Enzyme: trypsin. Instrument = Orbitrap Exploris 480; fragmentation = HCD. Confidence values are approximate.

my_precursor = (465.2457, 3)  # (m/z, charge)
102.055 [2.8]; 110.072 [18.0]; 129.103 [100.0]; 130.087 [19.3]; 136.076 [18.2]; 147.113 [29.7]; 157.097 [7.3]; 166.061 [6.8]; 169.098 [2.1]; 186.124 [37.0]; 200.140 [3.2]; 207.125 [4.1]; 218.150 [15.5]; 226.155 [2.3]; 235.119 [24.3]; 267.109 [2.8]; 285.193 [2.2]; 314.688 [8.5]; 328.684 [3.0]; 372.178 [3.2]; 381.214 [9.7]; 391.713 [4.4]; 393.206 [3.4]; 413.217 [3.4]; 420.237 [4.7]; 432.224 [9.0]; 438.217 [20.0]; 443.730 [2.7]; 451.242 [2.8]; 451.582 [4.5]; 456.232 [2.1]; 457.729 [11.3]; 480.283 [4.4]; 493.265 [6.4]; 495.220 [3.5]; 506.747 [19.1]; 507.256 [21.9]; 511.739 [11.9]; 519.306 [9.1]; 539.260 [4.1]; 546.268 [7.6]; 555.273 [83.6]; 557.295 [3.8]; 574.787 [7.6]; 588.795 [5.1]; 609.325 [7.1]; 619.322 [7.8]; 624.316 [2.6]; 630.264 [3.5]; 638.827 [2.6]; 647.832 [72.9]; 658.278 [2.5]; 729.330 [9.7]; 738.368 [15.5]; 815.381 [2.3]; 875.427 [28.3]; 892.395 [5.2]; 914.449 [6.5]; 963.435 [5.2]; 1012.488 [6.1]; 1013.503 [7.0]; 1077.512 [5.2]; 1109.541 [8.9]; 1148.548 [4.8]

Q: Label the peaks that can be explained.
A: y1 at 147.113; y2 at 218.150; y3 at 381.214; y4 at 480.283; y5 at 609.325; y6 at 738.368; y7 at 875.427; y7 2+ at 438.217; y8 at 1012.488; y8 2+ at 506.747; y9 at 1109.541; y9 2+ at 555.273; y10 2+ at 619.322; y10 3+ at 413.217; y11 2+ at 647.832; y11 3+ at 432.224; b2 at 157.097; b3 at 285.193; b5 at 519.306; b6 2+ at 328.684; b7 2+ at 393.206; b8 at 914.449; b8 2+ at 457.729; b10 2+ at 588.795; b11 2+ at 624.316; y1-NH3 at 130.087; y2-H2O at 200.140; y9-H2O 2+ at 546.268; y11-H2O 2+ at 638.827; a2 at 129.103; GK internal at 186.124; PH-CO internal at 207.125; KP internal at 226.155; PH internal at 235.119; HE internal at 267.109; PHH internal at 372.178; GKPH internal at 420.237; HEEV internal at 495.220; PHHEE internal at 630.264; PHHEEV internal at 729.330; immonium E at 102.055; immonium H at 110.072; immonium Y at 136.076

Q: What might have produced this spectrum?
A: VGKPHHEEVYAK
Confidence: confident, 99%